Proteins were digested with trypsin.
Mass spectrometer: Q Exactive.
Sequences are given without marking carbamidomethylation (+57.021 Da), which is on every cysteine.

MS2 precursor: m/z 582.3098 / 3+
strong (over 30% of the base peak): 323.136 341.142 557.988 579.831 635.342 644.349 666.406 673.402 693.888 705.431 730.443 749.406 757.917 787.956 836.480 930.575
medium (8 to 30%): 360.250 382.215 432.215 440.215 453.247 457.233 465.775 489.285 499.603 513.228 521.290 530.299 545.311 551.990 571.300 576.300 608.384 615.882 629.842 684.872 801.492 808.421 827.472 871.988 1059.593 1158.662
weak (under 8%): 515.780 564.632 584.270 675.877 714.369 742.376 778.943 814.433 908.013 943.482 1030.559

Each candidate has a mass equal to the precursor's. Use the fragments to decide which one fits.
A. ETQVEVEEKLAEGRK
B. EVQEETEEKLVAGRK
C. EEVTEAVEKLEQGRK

Pick A, ETQVEVEEKLAEGRK. Matched fragment ions of the b and y series: 12 for A, 1 for B and 1 for C.

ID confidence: confident
Ion assignments: y4 (489.285), y6 (673.402), y7 (801.492), y8++ (465.775), y9 (1059.593), y9++ (530.299), y10 (1158.662), y10++ (579.831), y11++ (644.349), y12++ (693.888), y13++ (757.917), y14++ (808.421), y9-H2O++ (521.290), y11-H2O++ (635.342), y12-H2O++ (684.872), y13-NH3++ (749.406), b3-H2O (341.142), b4-H2O (440.215), precursor-H2O+++ (576.300), internal VEVE (457.233)